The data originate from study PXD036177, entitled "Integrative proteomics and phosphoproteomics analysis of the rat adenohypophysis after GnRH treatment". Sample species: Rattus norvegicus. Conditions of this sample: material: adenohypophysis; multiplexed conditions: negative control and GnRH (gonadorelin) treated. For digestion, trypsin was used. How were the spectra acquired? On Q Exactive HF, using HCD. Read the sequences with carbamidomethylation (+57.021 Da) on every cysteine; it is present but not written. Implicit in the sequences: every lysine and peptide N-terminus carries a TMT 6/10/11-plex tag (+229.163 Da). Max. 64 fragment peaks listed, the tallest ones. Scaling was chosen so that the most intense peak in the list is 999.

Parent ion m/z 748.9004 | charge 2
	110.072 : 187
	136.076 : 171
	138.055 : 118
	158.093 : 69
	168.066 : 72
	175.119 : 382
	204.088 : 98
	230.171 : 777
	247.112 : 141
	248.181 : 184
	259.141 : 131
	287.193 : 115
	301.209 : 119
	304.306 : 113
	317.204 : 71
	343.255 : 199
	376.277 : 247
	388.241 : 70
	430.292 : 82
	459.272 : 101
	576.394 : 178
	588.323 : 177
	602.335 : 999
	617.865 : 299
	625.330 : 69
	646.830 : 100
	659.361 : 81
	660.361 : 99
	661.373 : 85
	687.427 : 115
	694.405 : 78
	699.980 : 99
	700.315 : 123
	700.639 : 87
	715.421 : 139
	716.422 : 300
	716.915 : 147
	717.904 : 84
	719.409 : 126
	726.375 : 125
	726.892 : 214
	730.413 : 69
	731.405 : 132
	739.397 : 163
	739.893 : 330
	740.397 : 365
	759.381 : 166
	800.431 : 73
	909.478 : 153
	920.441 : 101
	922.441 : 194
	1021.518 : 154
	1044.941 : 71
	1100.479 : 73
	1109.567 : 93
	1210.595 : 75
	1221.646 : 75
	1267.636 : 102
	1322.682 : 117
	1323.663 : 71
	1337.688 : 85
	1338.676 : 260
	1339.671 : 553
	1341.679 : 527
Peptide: GTAEGNYVSLTR (prob. 99%)
Modified residues: only the fixed ones | Mass error: +1.9 ppm | Share of listed intensity explained: 33% | Bonds covered: 9 of 11 | From protein: Retinoblastoma-like protein 2 (Rbl2, O55081) | Neutral mass: 1495.786 Da | Order not shown by the fragments: G5-N6, S9-L10
Interpreted peaks: 230.171 whole tag, 175.119 y1, 740.397 precursor-NH3++, 739.893 precursor-H2O++, 922.441 b7, 588.323 b4, 136.076 immonium Y, 759.381 b6, 1021.518 b8, 909.478 y8, 259.141 y2-NH3, 1322.682 b11, 287.193 b1, 459.272 b3, 1109.567 y10, 1221.646 b10, 1210.595 y11, 388.241 b2, 158.093 y1-NH3